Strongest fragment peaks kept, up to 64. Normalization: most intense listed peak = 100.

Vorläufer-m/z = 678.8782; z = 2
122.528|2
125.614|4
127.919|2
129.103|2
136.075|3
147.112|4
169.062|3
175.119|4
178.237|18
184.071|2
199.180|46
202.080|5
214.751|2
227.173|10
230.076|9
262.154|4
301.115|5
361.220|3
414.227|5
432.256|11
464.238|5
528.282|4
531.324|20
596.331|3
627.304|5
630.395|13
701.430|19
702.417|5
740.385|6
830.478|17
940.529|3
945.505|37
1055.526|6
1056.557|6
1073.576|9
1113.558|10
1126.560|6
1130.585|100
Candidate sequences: {"IIGQDEAVVAVSR": "near certain, 99%"}
Modified residues: none | Chemical formula: C58H101N17O20 | Monoisotopic mass: 1355.7409 Da | Precursor mass error: +0.7 ppm | Backbone bonds with an ion: 11 of 12 | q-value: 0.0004 | Order taken from the database: none
Labelled peaks: 1130.585 y11, 199.180 a2, 945.505 y9, 531.324 y5, 701.430 y7, 830.478 y8, 630.395 y6, 432.256 y4, 227.173 b2, 1113.558 y11-NH3, 1073.576 y10, 262.154 y2, 528.282 y10-H2O++, 175.119 y1, 361.220 y3
Likely interfering peptide: NDADSLLYSTEK (2+, m/z 678.32): 147.112 y1, 230.076 b2, 301.115 b3, 464.238 y4, 627.304 y5, 740.385 y6, 1055.526 y9, 1126.560 y10

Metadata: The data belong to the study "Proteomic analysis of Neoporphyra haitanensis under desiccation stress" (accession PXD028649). Derived from Pyropia haitanensis. Recorded for this sample: material: thalli; treatment: desiccation to 5% relative water content. Enzyme used for proteolysis: trypsin. Fragmentation: HCD; instrument: Orbitrap Fusion Lumos.